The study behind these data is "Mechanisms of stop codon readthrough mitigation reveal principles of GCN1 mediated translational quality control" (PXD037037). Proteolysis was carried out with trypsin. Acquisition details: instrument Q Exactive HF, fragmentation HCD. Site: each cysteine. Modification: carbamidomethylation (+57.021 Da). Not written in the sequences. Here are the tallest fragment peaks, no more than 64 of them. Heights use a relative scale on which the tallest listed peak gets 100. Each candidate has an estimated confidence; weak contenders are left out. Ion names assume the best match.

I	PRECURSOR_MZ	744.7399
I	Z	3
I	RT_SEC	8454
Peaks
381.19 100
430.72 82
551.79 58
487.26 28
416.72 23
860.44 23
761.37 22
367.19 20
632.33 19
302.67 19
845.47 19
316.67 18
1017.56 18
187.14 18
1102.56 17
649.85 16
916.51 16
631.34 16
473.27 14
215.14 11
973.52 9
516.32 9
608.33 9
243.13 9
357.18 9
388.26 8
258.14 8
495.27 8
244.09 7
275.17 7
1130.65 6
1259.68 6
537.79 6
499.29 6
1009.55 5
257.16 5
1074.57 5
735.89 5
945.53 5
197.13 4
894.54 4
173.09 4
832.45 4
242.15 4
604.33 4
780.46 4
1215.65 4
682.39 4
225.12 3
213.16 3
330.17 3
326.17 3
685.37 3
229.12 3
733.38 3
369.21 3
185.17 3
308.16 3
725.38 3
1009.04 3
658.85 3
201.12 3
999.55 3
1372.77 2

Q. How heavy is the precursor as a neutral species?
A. A neutral mass of 2231.198 Da follows from (m/z − 1.00728) × 3.

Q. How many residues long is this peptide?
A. Residues: 19.

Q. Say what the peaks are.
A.
ion	m/z
y2 +QK	275.17
y3 +L	388.26
y4 +Q	516.32
y5 +D	631.34
y7 +TI	845.47
y8 +A	916.51
y9 +T	1017.56
y10 +L	1130.65
y11 +E	1259.68
y12 +I	1372.77
b4	495.27
b5 +H	632.33
b5²⁺	316.67
b6 +E	761.37
b6²⁺	381.19
b7 +V	860.44
b7²⁺	430.72
b8 +I	973.52
b8²⁺	487.26
b9 +E	1102.56
b9²⁺	551.79
b10 +L	1215.65
b10²⁺	608.33
b11²⁺ +T	658.85
y2-H2O	257.16
y2-NH3	258.14
y4-NH3	499.29
y9-H2O	999.55
b11-H2O²⁺	649.85
b12-H2O²⁺	685.37
b13-H2O²⁺	735.89
a5	604.33
a6	733.38
a7	832.45
a8	945.53
a9	1074.57
internal TA	173.09
internal VI-CO	185.17
internal LT-CO	187.14
internal LT-H2O	197.13
internal EV-CO	201.12
internal VI	213.16
internal LT	215.14
internal IE-H2O	225.12
internal EV	229.12
internal QL	242.15
internal IE	243.13
internal DQ	244.09
internal TID	330.17
internal IDQ	357.18

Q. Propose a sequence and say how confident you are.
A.
1) [Gln->pyro-Glu]-QRVQHEVIELTATIDQLQK 99%

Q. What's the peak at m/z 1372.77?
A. What appears at m/z 1372.77 is y12, namely the last 12 residues (IELTATIDQLQK), charge 1+.

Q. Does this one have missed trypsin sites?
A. 1, located after R2.